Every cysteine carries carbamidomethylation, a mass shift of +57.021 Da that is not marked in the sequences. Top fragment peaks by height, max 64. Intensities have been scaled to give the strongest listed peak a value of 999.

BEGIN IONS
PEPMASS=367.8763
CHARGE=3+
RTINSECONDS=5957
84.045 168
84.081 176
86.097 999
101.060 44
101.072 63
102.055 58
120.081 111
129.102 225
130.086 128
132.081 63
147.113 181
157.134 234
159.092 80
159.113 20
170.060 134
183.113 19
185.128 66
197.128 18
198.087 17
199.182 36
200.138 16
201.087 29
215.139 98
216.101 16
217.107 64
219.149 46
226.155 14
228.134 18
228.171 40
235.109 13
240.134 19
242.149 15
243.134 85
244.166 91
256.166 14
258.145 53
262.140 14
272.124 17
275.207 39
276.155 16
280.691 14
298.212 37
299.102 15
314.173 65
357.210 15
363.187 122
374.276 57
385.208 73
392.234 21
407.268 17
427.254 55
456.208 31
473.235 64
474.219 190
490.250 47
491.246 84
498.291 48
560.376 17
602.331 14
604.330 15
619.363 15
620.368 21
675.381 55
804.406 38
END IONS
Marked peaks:
84.045  imm E-H2O
84.081  imm K-NH3
86.097  imm L/I
101.072  imm Q
102.055  imm E
129.102  y1-H2O
130.086  y1-NH3
147.113  y1
157.134  a2
185.128  b2
201.087  internal-EA
215.139  internal-IE-CO
242.149  internal-LQ
243.134  internal-IE
258.145  y2-H2O
276.155  y2
298.212  b3
314.173  internal-IEA
363.187  y3
427.254  b4
473.235  y4-H2O
474.219  y4-NH3
491.246  y4
498.291  b5
604.330  y5
804.406  y7
Possible sequences:
  ALIEALQSEK (confident)
Modified residues: none
Calculated mass: 1100.6077 Da
Precursor mass error: -0.6 ppm
Matched intensity: 71%
Bonds covered: 8 of 9
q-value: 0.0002
Observed mass: 1100.607 Da
Order taken from the database: A1-L2

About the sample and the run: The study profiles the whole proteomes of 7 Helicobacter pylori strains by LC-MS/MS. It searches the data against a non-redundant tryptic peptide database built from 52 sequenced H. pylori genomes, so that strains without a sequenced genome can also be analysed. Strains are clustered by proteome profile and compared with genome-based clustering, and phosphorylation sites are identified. Sample conditions: organism: Helicobacter pylori. Protease used: trypsin.